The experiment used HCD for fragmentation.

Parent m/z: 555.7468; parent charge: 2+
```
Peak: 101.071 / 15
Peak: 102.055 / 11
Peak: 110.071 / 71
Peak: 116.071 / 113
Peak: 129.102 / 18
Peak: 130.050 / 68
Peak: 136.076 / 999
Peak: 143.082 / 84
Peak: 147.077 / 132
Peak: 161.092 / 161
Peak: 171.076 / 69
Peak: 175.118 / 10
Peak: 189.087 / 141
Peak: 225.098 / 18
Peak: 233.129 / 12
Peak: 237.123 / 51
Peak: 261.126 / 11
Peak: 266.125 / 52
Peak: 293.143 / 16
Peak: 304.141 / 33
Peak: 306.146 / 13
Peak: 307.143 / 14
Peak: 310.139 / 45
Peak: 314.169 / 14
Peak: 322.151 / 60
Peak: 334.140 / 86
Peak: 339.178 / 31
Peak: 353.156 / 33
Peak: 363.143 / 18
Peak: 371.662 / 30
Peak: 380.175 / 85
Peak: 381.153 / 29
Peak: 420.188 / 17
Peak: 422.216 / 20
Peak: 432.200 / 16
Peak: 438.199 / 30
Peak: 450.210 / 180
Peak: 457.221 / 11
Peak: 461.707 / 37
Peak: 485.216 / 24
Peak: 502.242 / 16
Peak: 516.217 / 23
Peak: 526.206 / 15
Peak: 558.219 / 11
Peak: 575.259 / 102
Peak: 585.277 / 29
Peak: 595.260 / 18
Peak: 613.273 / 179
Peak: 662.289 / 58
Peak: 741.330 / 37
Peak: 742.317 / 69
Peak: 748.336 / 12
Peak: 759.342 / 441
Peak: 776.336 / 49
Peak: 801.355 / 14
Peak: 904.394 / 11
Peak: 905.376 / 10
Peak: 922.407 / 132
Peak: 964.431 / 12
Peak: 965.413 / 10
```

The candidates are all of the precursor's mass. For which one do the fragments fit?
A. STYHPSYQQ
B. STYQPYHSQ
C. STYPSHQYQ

Answer: C, STYPSHQYQ. Ion types: b and y; matched: 8 for A, 7 for B and 11 for C.

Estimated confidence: very high, 99%
Peaks accounted for:
147.077  y1
310.139  y2
438.199  y3
575.259  y4
662.289  y5
759.342  y6
380.175  y6++
922.407  y7
461.707  y7++
189.087  b2
801.355  b7
130.050  y1-NH3
420.188  y3-H2O
741.330  y6-H2O
742.317  y6-NH3
371.662  y6-NH3++
904.394  y7-H2O
905.376  y7-NH3
171.076  b2-H2O
334.140  b3-H2O
161.092  a2
225.098  int SH
233.129  int YP-CO
261.126  int YP
266.125  int HQ
304.141  int PSH-H2O
322.151  int PSH
353.156  int SHQ
450.210  int PSHQ
485.216  int YPSH
516.217  int SHQY
613.273  int PSHQY
101.071  Imm-Q
110.071  Imm-H
136.076  Imm-Y